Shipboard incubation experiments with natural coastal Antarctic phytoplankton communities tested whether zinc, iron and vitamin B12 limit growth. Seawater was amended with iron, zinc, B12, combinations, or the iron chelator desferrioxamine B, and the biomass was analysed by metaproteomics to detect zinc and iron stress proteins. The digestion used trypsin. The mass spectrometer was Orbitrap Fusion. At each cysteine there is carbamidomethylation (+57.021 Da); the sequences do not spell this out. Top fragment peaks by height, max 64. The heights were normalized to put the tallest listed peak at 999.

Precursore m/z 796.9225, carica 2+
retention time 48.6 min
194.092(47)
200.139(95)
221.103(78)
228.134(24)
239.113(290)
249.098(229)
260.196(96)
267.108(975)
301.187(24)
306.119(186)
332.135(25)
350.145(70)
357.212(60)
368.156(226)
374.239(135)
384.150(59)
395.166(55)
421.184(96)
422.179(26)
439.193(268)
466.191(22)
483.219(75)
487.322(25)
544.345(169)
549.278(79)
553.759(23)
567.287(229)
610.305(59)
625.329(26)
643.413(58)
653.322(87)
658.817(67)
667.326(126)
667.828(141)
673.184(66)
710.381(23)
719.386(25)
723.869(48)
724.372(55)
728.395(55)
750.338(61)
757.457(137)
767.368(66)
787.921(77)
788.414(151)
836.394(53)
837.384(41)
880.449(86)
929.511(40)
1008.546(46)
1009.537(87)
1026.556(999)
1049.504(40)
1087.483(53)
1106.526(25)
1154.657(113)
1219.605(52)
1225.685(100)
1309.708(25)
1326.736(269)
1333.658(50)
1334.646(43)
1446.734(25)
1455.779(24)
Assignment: HETAKPGDNVGLNIK
Match probability: 99%
Formula: C68H113N21O23
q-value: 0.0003
Order not shown by the fragments: G7-D8
Fragment ions:
- y2, 260.196
- y3, 374.239
- y4, 487.322
- y5, 544.345
- y6, 643.413
- y7, 757.457
- y9, 929.511
- y10, 1026.556
- y11, 1154.657
- y12, 1225.685
- y13, 1326.736
- y14, 1455.779
- y14^2, 728.395
- b2, 267.108
- b3, 368.156
- b4, 439.193
- b5, 567.287
- b8, 836.394
- b10, 1049.504
- b11, 1106.526
- b11^2, 553.759
- b12, 1219.605
- b12^2, 610.305
- b13, 1333.658
- b13^2, 667.326
- b14, 1446.734
- b14^2, 723.869
- y3-NH3, 357.212
- y10-H2O, 1008.546
- y10-NH3, 1009.537
- y13-NH3, 1309.708
- y14-H2O^2, 719.386
- b2-H2O, 249.098
- b3-H2O, 350.145
- b4-H2O, 421.184
- b5-H2O, 549.278
- b13-NH3^2, 658.817
- a2, 239.113
- prec-H2O^2, 787.921
- prec-NH3^2, 788.414
- internal-AK, 200.139
- internal-LN, 228.134
- internal-TAK, 301.187
- internal-PGDN, 384.150
- internal-PGDNV, 483.219
- b13^2+i, 667.828
- b14^2+i, 724.372